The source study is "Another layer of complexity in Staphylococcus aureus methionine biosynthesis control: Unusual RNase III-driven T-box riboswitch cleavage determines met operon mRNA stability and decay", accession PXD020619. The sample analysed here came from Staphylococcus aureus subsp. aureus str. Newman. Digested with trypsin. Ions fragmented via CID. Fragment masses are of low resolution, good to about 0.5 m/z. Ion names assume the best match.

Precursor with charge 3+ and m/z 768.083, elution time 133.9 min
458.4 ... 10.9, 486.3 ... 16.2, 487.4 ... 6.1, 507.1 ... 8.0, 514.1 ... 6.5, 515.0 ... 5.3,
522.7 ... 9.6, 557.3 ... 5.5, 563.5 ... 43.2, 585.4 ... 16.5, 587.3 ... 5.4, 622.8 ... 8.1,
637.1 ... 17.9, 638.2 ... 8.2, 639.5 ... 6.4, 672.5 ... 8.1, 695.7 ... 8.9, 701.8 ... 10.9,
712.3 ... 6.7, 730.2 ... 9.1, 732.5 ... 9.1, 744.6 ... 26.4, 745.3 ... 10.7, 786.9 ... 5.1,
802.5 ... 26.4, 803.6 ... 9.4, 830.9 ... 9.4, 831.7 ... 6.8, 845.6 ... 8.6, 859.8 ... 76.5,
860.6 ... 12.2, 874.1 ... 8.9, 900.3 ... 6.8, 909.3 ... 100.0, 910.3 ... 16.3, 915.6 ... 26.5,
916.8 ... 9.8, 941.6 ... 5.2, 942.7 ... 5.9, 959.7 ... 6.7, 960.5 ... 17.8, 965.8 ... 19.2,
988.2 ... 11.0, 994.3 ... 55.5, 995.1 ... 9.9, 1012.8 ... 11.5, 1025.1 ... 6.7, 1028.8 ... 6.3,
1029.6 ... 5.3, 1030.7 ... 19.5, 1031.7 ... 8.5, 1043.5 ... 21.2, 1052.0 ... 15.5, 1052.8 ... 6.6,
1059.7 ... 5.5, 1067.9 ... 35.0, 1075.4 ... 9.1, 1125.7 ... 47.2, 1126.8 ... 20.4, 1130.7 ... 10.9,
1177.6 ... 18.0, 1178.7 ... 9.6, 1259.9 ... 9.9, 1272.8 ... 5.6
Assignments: {"y5+": 639.5, "y6+": 802.5, "y7+": 915.6, "y8+": 1028.8, "y9+": 1125.7, "y9++": 563.5, "y10+": 1272.8, "y10++": 637.1, "y11++": 672.5, "y14++": 830.9, "y15++": 859.8, "y16++": 909.3, "y17++": 965.8, "y18++": 994.3, "y19++": 1067.9, "y20+++": 744.6, "b5+": 486.3, "b6+": 585.4, "b11+": 1030.7, "b12+": 1177.6, "b19++": 1025.1, "b17-H2O++": 874.1, "b18-H2O++": 942.7, "y7++ or a5+": 458.4, "b5+ 13C": 487.4, "y6+ 13C": 803.6, "b11+ 13C": 1031.7, "y9+ 13C": 1126.8, "b12+ 13C": 1178.7}
ID: APFGIVGSETAFPLLYTHFVK[Label:13C(6)15N(2)]
Est. probability: 99%
Lower-ranked matches: none
Formula: C106[13C]6H164N22[15N]2O28 | Intensity explained: 67% | Cleavages seen: 15 of 20 | Organism: Staphylococcus aureus | Observed mass: 2301.227 Da